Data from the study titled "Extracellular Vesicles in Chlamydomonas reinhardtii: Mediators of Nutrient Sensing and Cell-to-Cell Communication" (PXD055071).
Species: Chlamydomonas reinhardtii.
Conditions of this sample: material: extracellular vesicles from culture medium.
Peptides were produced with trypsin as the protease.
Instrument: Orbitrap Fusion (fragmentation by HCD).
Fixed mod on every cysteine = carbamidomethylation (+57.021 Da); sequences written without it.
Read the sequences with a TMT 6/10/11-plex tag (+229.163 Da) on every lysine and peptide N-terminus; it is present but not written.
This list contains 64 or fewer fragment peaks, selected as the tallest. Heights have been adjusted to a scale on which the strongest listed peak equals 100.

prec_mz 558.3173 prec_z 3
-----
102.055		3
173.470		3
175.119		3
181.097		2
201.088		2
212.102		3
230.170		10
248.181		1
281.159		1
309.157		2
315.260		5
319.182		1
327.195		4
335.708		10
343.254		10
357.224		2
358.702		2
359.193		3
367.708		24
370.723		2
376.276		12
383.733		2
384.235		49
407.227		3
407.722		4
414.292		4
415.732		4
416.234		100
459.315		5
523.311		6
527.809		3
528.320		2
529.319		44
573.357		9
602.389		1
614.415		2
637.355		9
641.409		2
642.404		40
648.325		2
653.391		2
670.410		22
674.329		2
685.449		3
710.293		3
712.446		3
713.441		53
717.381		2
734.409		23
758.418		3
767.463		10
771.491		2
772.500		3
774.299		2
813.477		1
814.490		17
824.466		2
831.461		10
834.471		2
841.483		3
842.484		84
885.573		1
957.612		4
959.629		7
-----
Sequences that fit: {"LADIAEPPNM(+15.99)K": "99%"}
Modified residues: oxidation on M10
Precursor mass error: +1.8 ppm
Backbone bonds with an ion: 10 of 10
Order not fixed by the main ion series: none
Labelled peaks: y5^2+ (416.234), b6 (842.484), b5 (713.441), y5-CH4SO^2+ (384.235), b3 (529.319), b4 (642.404), y4^2+ (367.708), y4 (734.409), y4-CH4SO (670.410), a6 (814.490), y1 (376.276), b1 (343.254), intact tag (230.170), y4-CH4SO^2+ (335.708), y5 (831.461), y5-CH4SO (767.463), y3 (637.355), y3-CH4SO (573.357), y2 (523.311), y2-CH4SO (459.315), a1 (315.260), b2 (414.292), y5-NH3^2+ (407.722), y4-NH3^2+ (359.193), a5 (685.449), internal PN (212.102), E immonium (102.055), internal AE (201.088), internal PPN (309.157), y4-NH3 (717.381), b6-H2O (824.466), y3^2+ (319.182)